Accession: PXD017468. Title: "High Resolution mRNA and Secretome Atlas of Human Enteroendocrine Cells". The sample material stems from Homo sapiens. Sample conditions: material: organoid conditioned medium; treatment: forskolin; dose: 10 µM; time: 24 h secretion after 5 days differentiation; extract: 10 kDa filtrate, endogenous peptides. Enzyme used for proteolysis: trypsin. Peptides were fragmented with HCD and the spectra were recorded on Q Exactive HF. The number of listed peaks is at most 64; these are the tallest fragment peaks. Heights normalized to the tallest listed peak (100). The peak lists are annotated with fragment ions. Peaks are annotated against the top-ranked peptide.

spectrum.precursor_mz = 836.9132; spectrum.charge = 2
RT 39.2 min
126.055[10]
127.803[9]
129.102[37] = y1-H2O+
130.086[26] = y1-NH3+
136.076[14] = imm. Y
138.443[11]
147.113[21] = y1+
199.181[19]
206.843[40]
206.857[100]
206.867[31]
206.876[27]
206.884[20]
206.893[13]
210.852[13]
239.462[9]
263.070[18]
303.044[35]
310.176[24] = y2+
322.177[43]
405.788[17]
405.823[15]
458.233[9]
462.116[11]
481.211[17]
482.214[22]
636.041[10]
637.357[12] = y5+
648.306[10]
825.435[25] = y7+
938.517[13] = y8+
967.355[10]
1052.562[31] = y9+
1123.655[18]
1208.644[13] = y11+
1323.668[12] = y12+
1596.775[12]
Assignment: TTM[+15.9949]DGVNLSTEVVYK
Reliability: very high, 99%
Mods: oxidation on M3 | Monoisotopic mass: 1671.8026 Da | Explained intensity: 29% | Taxon: Homo sapiens | Specificity: one end was not made by the enzyme